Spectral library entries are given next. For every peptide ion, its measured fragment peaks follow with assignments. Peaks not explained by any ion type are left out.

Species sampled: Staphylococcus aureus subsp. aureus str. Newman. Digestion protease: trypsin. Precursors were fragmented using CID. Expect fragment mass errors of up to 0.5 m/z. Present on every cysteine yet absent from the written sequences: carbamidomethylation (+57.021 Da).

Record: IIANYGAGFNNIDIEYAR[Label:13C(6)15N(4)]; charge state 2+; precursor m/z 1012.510
419.3 10 = y3+
530.4 7 = y4-H2O+
547.4 7 = a5+
548.3 16 = y4+
575.3 9 = b5+
661.3 20 = y5+
686.4 9 = b7-NH3+
743.5 6 = b8-NH3+
776.5 44 = y6+
807.1 6 = y14++
864.0 21 = y15++
889.5 17 = y7+
899.5 29 = y16++
907.5 6 = b9+
986.5 9 = y8-NH3+
1117.7 43 = y9+
1231.8 8 = b12-NH3+
1248.8 14 = b12+
1264.8 26 = y10+
1321.6 100 = y11+
1392.7 20 = y12+
1448.8 5 = a14+
1449.9 72 = y13+
1459.8 9 = b14-NH3+
1476.9 10 = b14+
1605.9 8 = b15+
1612.9 18 = y14+
1797.9 6 = y16+
Conf.: almost certain

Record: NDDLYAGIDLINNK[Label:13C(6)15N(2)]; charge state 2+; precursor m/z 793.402
345.1 16 = b3+
383.3 13 = y3+
458.2 13 = b4+
496.4 9 = y4+
609.5 10 = y5+
621.4 30 = b5+
675.4 11 = b6-NH3+
692.5 20 = b6+
724.5 39 = y6+
732.4 7 = b7-NH3+
837.7 12 = y7+
845.6 6 = b8-NH3+
862.4 18 = b8+
894.6 83 = y8+
965.6 100 = y9+
977.5 6 = b9+
1090.6 10 = b10+
1128.7 56 = y10+
1203.7 19 = b11+
1241.8 8 = y11+
Conf.: almost certain

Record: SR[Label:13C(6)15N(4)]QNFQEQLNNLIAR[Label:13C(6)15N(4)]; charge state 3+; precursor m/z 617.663
256.2 16 = y2+
369.3 31 = y3+
482.4 12 = y4+
514.7 38 = b8++
562.6 35 = b9-H2O++
571.3 72 = b9++
596.4 42 = y5+
605.3 32 = y10++
643.4 14 = b5+
685.5 15 = b11++
710.5 100 = y6+
732.8 18 = b12-H2O++
742.1 47 = b12++
771.4 25 = b6+
798.4 39 = b13++
823.6 34 = y7+
900.5 12 = b7+
951.7 13 = y8+
1080.6 16 = y9+
Conf.: almost certain

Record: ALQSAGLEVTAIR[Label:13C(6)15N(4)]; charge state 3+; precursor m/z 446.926
185.0 94 = y1+ or b2+
298.2 19 = y2+
369.3 42 = y3+
385.9 27 = b8++
470.4 100 = y4+
485.8 29 = b10++
513.9 47 = y10++
528.5 43 = b6+
569.5 45 = y5+
577.9 47 = y11++ or b12++
641.5 39 = b7+
770.5 78 = b8+
Conf.: almost certain

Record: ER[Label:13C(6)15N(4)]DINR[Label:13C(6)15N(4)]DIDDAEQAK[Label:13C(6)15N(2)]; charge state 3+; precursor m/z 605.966
411.4 23 = b3+
554.3 25 = y5+
563.1 91 = y14+++
565.4 33 = b9-H2O++
574.2 59 = b9++
623.0 29 = b10-H2O++
631.9 100 = b10++
667.4 29 = b11++
669.4 33 = y6+
703.5 31 = y12++
731.8 46 = b12++
786.9 31 = b13-H2O++
795.8 44 = b13++
831.3 36 = b14++
Conf.: almost certain